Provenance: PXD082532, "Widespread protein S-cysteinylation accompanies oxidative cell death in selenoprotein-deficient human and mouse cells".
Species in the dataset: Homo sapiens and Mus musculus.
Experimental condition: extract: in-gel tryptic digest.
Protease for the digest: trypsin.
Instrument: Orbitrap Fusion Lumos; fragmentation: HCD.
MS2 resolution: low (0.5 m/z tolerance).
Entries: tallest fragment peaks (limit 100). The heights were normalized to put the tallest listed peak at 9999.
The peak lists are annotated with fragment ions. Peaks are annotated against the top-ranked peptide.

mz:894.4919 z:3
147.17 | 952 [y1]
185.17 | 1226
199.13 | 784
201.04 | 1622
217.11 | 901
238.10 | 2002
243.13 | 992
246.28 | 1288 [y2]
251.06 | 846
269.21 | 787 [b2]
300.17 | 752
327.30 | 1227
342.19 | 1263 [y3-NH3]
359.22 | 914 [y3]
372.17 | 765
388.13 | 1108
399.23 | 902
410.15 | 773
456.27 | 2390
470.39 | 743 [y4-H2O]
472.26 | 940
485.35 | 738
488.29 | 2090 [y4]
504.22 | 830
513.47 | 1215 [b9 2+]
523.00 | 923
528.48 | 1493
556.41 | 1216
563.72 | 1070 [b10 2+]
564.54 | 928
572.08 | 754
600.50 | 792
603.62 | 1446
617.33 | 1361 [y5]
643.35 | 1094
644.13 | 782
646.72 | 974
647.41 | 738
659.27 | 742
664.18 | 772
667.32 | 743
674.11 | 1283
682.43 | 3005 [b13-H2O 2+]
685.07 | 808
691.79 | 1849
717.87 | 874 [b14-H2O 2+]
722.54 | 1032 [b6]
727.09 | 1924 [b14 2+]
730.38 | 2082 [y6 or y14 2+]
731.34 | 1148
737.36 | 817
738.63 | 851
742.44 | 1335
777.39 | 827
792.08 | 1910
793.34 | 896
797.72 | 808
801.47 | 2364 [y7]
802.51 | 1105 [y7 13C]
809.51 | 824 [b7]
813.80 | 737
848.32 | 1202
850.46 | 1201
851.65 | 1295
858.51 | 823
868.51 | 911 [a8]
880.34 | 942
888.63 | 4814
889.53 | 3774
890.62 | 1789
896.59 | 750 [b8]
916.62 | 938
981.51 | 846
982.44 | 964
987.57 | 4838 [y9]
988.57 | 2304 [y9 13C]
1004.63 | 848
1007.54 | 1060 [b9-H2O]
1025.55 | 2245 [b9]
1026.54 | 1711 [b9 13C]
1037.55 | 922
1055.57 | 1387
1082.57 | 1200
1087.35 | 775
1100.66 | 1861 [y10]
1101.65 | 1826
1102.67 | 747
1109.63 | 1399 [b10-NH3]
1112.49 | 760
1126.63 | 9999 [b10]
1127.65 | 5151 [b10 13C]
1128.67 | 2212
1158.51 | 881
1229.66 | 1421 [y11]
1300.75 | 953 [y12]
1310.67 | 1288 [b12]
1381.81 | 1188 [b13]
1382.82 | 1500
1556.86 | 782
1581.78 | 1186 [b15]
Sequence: [+42.0106]-LLVRPTSSETPSAAELVSAIEELVK
Confidence: 70%
Measured neutral mass: 2680.454 Da